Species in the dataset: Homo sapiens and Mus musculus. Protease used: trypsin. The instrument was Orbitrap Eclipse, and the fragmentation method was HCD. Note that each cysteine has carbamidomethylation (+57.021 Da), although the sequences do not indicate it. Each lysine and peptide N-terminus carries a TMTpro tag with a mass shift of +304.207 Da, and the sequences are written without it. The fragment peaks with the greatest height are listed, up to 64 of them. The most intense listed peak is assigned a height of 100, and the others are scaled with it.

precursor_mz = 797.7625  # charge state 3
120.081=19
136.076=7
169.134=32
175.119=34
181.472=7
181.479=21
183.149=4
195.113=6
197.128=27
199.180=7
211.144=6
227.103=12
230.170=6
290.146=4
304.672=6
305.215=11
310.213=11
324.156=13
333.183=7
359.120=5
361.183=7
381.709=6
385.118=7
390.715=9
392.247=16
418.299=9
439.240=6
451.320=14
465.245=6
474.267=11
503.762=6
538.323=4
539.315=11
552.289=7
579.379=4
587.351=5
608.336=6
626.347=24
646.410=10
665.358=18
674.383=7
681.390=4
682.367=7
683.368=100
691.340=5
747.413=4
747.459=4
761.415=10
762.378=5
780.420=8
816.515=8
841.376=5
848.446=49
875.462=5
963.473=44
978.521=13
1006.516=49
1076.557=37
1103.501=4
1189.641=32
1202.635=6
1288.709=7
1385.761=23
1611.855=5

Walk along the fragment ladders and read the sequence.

The neutral mass calculated from the precursor m/z 797.7625 and charge 3+ is 2390.266 Da.

y-ion series, C-terminus onward, starting at 19.018 (water plus a proton):
y1 175.119: +156.101 = R
y2 290.146: +115.027 = D
y3 361.183: +71.037 = A
y4 474.267: +113.084 = L/I
y5 587.351: +113.084 = L/I
y6 674.383: +87.032 = S
y7 761.415: +87.032 = S
y8 848.446: +87.031 = S
y9 963.473: +115.027 = D
y10 1076.557: +113.084 = L/I
y11 1189.641: +113.084 = L/I
y12 1288.709: +99.068 = V
y13 1385.761: +97.052 = P
y15 1611.855: +226.094 = a gap (could be E + P, in either order)
From the last y ion to the intact peptide (MH+): 779.42 = a gap of unknown composition

The b ions, taken from the N-terminus, build up from a proton (1.007):
b1 392.247: +391.240 = S with the terminal +304.21
b2 539.315: +147.068 = F
b3 626.347: +87.032 = S
b4 683.368: +57.021 = G
b5 780.420: +97.052 = P
b7 1006.516: +226.096 = a gap (could be E + P, in either order)
b9 1202.635: +196.119 = a gap (could be P + V, in either order)

Reading, N- to C-terminus: SFSGP[226.096 Da]PVLLDSSSLLADR (unresolved stretches are given as masses). L is written for L/I.

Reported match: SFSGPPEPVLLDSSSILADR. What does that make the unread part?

PE accounts for the 226.096 gap (calc. 226.095).
The peptide's calculated mass is 2390.265 Da.

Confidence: 0.99
Fragment annotation:
175.119 → y1 +R
290.146 → y2 +D
361.183 → y3 +A
474.267 → y4 +L
587.351 → y5 +I
674.383 → y6 +S
761.415 → y7 +S
848.446 → y8 +S
963.473 → y9 +D
1076.557 → y10 +L
1189.641 → y11 +L
1288.709 → y12 +V
1385.761 → y13 +P
1611.855 → y15 +PE
392.247 → b1 +S
539.315 → b2 +F
626.347 → b3 +S
683.368 → b4 +G
780.420 → b5 +P
1006.516 → b7 +PE
1202.635 → b9 +PV
608.336 → b3-H2O
665.358 → b4-H2O
978.521 → a7
169.134 → int(PV-CO)
195.113 → int(PP)
197.128 → int(PV)
227.103 → int(PE)
310.213 → int(PVL)
324.156 → int(PPE)
538.323 → int(PVLLD)
120.081 → Imm-F
305.215 → whole tag